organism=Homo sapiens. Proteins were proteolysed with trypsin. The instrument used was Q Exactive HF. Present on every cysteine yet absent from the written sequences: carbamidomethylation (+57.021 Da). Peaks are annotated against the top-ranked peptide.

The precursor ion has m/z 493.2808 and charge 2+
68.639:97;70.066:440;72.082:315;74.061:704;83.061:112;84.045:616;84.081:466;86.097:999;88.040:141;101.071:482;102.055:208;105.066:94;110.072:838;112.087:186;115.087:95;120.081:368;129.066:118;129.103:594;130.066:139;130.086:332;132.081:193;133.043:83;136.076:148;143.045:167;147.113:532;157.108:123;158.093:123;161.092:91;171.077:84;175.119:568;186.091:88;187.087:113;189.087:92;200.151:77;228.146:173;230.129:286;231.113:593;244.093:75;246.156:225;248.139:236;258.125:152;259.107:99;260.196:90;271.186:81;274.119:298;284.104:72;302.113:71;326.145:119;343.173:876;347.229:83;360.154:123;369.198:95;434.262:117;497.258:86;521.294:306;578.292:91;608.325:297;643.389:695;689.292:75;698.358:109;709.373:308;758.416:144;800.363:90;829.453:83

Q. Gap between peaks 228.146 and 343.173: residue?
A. Between the peaks lies a gap of 115.027, matching asparagine (N) with deamidation, for which the residue mass is 115.027.

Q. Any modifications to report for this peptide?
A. Yes, modified as follows: deamidation on N3.

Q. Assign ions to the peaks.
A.
| m/z | ion |
|---|---|
| 84.045 | immonium Q-NH3 |
| 86.097 | immonium L/I |
| 101.071 | immonium Q |
| 112.087 | immonium R-NH3 |
| 157.108 | y1-H2O |
| 158.093 | y1-NH3 |
| 175.119 | y1 |
| 200.151 | a2 |
| 228.146 | b2 |
| 244.093 | int. AN(deam)G |
| 248.139 | b5-H2O^2+ |
| 326.145 | b3-NH3 |
| 343.173 | b3 |
| 643.389 | y6 |
| 698.358 | b7 |
| 758.416 | y7 |
| 829.453 | y8 |

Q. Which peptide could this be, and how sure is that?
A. RAN(deam)GIQGLR, probability 0.99